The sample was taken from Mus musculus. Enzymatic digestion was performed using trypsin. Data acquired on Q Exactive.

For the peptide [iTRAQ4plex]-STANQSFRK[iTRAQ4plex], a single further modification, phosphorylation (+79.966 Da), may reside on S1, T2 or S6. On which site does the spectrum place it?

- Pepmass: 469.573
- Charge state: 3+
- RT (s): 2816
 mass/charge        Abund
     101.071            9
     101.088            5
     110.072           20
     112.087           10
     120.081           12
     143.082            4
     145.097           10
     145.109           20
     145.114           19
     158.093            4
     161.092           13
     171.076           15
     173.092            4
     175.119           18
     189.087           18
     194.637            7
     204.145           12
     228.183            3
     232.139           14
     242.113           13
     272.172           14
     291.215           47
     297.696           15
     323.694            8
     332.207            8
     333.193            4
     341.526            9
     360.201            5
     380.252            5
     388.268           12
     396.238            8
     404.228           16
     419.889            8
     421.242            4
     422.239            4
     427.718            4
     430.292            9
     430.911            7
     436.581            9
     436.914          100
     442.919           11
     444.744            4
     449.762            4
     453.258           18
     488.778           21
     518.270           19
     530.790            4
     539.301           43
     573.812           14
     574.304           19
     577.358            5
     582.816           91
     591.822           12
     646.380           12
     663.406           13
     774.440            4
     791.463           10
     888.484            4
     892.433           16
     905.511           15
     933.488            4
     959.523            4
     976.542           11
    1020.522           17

Position of the modification: S6. Written out: [iTRAQ4plex]-STANQS[Phospho]FRK[iTRAQ4plex]. Take b2 at 333.193, b3 at 404.228 and b4 at 518.270: this evidence fits S6 and not T2. Judged by b1 at 232.139, b3 at 404.228 and b4 at 518.270, the fit is to S6 and not to S1.

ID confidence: 99%
Marked peaks: 291.215: y1 | 297.696: y3^2+ | 232.139: b1 | 333.193: b2 | 404.228: b3 | 518.270: b4 | 430.292: y2-17 | 577.358: y3-17 | 663.406: y4-98 | 332.207: y4-98^2+ | 791.463: y5-98 | 396.238: y5-98^2+ | 905.511: y6-98 | 453.258: y6-98^2+ | 976.542: y7-98 | 488.778: y7-98^2+ | 539.301: y8-98^2+ | 204.145: a1 | 436.914: precursor-98^3+ | 145.097: internal-TA-28 | 173.092: internal-TA | 101.071: immonium Q | 112.087: immonium R-17 | 120.081: immonium F | 145.109: whole tag